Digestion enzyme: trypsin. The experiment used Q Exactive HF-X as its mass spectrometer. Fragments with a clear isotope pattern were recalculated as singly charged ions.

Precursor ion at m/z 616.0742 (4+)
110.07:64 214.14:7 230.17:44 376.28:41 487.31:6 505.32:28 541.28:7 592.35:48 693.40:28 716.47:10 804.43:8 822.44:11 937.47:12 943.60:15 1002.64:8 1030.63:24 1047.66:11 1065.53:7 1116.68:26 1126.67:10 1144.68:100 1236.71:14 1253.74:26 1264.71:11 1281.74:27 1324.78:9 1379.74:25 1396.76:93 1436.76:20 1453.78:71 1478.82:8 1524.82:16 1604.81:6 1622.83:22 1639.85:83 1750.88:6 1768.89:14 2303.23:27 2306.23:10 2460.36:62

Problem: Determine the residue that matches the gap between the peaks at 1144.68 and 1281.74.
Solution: The observed gap, 137.06, agrees with the residue mass of histidine (H), 137.06.

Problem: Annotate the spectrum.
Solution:
| m/z | ion |
|---|---|
| 110.07 | H immonium |
| 230.17 | cleaved tag |
| 376.28 | y1 |
| 487.31 | y2-H2O |
| 505.32 | y2 |
| 592.35 | y3 |
| 693.40 | y4 |
| 716.47 | b2 |
| 804.43 | y5-H2O |
| 822.44 | y5 |
| 937.47 | y6 |
| 943.60 | b4 |
| 1002.64 | a5 |
| 1030.63 | b5 |
| 1065.53 | y8 |
| 1116.68 | a6 |
| 1126.67 | b6-H2O |
| 1144.68 | b6 |
| 1253.74 | a7 |
| 1264.71 | b7-NH3 |
| 1281.74 | b7 |
| 1379.74 | b8-NH3 |
| 1396.76 | b8 |
| 1436.76 | b9-NH3 |
| 1453.78 | b9 |
| 1524.82 | b10 |
| 1622.83 | b11-NH3 |
| 1639.85 | b11 |
| 1750.88 | b12-H2O |
| 1768.89 | b12 |

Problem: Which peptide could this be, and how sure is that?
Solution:
1) [+229.1629]-K[+229.1629]ELNSNHDGADETSEK[+229.1629] (0.99)

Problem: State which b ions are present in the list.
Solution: b2, b4, b5, b6, b7, b8, b9, b10, b11 and b12.

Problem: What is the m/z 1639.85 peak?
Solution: m/z 1639.85 represents b11, namely the first 11 residues (KELNSNHDGAD), charge 1+.

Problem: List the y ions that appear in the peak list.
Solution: y1, y2, y3, y4, y5, y6 and y8.